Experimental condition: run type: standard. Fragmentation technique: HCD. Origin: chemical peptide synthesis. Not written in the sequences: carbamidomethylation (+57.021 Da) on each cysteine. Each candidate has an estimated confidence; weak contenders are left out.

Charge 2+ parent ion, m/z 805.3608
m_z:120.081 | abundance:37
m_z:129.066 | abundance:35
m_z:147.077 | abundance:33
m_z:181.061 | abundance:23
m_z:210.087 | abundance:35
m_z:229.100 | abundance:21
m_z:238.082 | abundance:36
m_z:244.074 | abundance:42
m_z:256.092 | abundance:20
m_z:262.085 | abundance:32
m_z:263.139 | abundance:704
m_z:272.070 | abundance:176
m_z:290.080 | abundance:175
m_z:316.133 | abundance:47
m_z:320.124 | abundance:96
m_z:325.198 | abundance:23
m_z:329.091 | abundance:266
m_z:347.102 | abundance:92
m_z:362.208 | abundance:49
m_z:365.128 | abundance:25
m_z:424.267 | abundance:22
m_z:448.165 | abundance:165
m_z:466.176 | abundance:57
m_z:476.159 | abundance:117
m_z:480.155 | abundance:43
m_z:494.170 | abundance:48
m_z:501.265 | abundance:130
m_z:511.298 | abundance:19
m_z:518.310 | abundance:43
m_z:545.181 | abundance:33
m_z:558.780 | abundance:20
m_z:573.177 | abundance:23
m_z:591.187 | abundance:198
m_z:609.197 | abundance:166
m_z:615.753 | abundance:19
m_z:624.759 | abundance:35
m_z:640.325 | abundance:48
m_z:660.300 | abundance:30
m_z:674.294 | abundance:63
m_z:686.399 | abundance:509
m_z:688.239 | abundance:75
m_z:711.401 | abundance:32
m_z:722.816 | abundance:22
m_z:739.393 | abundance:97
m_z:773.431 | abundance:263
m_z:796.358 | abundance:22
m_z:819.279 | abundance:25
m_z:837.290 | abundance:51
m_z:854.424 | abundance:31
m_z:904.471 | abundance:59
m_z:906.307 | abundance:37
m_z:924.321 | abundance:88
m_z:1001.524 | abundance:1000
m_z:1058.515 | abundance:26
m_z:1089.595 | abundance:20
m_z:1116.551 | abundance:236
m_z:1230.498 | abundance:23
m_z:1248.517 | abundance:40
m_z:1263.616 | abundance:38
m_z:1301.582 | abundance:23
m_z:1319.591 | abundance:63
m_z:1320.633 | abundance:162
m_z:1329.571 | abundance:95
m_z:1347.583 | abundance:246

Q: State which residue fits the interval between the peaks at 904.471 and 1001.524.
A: They sit 97.053 apart, and that matches proline (P) (residue mass 97.053).

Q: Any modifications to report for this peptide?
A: No modifications to list.

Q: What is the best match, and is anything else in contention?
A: ECGFDPMSPARVPF
Match confidence: near certain, 99%
Lower-ranked matches: -

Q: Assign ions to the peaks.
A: immonium F = 120.081; internal PM = 229.100; a2 = 262.085; y2 = 263.139; b2-H2O = 272.070; b2 = 290.080; internal PMS = 316.133; internal GFD = 320.124; internal PAR = 325.198; b3-H2O = 329.091; b3 = 347.102; y3 = 362.208; internal CGF = 365.128; internal PARV = 424.267; a4 = 466.176; b4-H2O = 476.159; internal CGFD = 480.155; b4 = 494.170; y9^2+ = 501.265; y4 = 518.310; y10^2+ = 558.780; b5-H2O = 591.187; b5 = 609.197; b11-H2O^2+ = 615.753; b11^2+ = 624.759; internal PMSPAR = 640.325; b12^2+ = 674.294; y6 = 686.399; b6-H2O = 688.239; b13^2+ = 722.816; y7 = 773.431; precursor-H2O^2+ = 796.358; b7-H2O = 819.279; b7 = 837.290; y8 = 904.471; b8-H2O = 906.307; b8 = 924.321; y9 = 1001.524; y10 = 1116.551; b11-H2O = 1230.498; b11 = 1248.517; y11 = 1263.616; a12 = 1319.591; y12 = 1320.633; b12-H2O = 1329.571; b12 = 1347.583

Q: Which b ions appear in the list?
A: b2, b3, b4, b5, b7, b8, b11, b12 and b13.

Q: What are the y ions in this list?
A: y2, y3, y4, y6, y7, y8, y9, y10, y11 and y12.

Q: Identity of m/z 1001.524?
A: The signal at m/z 1001.524 corresponds to y9, namely the last 9 residues (PMSPARVPF), charge 1+.

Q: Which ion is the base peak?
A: m/z 1001.524, ion y9, the last 9 residues (PMSPARVPF), charge 1+.